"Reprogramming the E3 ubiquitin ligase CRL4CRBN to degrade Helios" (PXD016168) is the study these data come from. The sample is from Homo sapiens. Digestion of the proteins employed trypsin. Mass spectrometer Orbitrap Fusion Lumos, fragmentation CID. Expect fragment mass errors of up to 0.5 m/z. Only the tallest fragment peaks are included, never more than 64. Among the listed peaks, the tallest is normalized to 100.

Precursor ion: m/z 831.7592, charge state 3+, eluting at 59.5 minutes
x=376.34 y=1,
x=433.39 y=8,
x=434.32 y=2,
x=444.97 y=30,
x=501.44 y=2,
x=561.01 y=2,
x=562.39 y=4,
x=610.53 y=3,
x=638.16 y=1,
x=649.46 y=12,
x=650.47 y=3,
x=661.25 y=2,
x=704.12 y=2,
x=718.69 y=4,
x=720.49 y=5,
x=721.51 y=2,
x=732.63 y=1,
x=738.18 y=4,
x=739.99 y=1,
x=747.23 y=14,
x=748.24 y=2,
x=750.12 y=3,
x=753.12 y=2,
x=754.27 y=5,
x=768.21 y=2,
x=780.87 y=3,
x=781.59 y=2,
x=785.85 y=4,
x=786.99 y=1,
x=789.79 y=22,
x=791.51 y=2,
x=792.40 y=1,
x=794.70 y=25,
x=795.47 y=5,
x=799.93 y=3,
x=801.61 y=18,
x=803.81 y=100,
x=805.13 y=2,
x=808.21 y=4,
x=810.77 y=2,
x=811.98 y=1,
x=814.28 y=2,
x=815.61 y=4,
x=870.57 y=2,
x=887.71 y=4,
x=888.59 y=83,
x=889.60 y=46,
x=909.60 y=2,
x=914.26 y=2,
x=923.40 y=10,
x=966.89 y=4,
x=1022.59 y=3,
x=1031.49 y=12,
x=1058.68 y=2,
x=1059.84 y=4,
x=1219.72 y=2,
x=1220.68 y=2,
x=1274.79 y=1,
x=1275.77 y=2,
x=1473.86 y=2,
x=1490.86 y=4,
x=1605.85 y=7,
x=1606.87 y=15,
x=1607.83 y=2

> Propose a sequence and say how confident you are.
AQRPTATYC[Carbamidomethyl]AVTDGIPAASEGK[TMT6plex] (99%)

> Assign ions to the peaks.
* 376.34 = y1
* 433.39 = y2
* 434.32 = y2 isotope
* 444.97 = y7++
* 562.39 = y3
* 610.53 = b11++
* 649.46 = y4
* 650.47 = y4 isotope
* 718.69 = b13++
* 720.49 = y5
* 721.51 = y5 isotope
* 747.23 = b14++
* 791.51 = y6
* 792.40 = y6 isotope
* 794.70 = b15-H2O++ or y14-NH3++
* 803.81 = b15++
* 808.21 = y21+++
* 887.71 = b17++
* 888.59 = y7
* 923.40 = b18++
* 1058.68 = y9
* 1059.84 = b21++
* 1219.72 = b11
* 1274.79 = y11
* 1605.85 = b15

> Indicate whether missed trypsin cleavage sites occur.
No missed sites.